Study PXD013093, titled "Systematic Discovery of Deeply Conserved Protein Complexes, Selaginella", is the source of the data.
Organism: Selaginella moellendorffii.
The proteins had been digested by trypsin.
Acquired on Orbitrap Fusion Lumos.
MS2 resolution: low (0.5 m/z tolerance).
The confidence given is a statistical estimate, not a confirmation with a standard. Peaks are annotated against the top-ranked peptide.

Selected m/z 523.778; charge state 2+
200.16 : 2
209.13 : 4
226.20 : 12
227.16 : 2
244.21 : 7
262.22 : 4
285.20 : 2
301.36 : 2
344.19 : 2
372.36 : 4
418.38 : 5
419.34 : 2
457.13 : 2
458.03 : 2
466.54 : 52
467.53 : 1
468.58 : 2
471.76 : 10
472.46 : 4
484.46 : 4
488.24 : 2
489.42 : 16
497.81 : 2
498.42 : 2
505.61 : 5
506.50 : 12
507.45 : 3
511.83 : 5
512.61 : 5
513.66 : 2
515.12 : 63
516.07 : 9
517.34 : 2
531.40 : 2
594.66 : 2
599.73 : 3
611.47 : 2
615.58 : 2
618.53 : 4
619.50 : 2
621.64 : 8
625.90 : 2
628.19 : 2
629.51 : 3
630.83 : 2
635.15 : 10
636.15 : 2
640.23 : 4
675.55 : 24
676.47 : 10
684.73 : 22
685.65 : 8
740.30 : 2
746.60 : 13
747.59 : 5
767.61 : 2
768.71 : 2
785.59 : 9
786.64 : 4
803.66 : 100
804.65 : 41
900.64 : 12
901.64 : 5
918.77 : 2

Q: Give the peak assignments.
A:
b2-18: 226.20
y2: 262.22
b4: 372.36
y4: 418.38
y4 isotope: 419.34
y10(2+): 466.54
parent-18(2+): 515.12
y6: 618.53
y6 isotope: 619.50
b7: 629.51
y7: 675.55
y7 isotope: 676.47
y8: 746.60
y8 isotope: 747.59
b9: 785.59
y9: 803.66
y9 isotope: 804.65
b10: 900.64
b10 isotope: 901.64

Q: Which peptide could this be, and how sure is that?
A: DKGAGSIGVDK
Confidence: secure
Lower-ranked matches: none close

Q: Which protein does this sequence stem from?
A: long-chain-alcohol oxidase (SELMODRAFT_116855, D8SH84), residues 493 to 503 (other genes whose proteins hold it: 2).